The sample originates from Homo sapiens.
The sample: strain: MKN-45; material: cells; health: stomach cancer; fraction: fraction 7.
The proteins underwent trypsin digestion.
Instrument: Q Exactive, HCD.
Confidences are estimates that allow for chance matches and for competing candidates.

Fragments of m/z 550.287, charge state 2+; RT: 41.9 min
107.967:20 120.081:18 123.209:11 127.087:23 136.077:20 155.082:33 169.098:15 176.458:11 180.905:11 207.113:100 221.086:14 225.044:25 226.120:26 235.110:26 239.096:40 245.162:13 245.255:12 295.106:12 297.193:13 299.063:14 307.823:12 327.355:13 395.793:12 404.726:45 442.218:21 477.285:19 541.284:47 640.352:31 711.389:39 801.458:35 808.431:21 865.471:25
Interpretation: SFGPAVVM(ox)NR(+6), secure, 99%
Modified residues: oxidation on M8 and a heavy SILAC label on R10; Formula: C41[13C]6H76N14O14S; Calculated mass: 1098.5587 Da; Share of listed intensity explained: 63%; Cleavages seen: 6 of 9; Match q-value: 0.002; Protein match: Aquaporin-5 (AQP5, P55064); Protein positions: 189-198; Taxon: Homo sapiens; Order not shown by the fragments: S1-F2, M8-R10
What each peak is: {"207.113": "a2", "541.284": "y4", "404.726": "y7^2+", "711.389": "y6", "155.082": "GP internal", "640.352": "y5", "226.120": "GPA internal", "235.110": "b2", "865.471": "y8", "127.087": "GP-CO internal", "808.431": "y7", "442.218": "y3", "477.285": "y4-CH4SO", "120.081": "immonium F", "169.098": "PA internal"}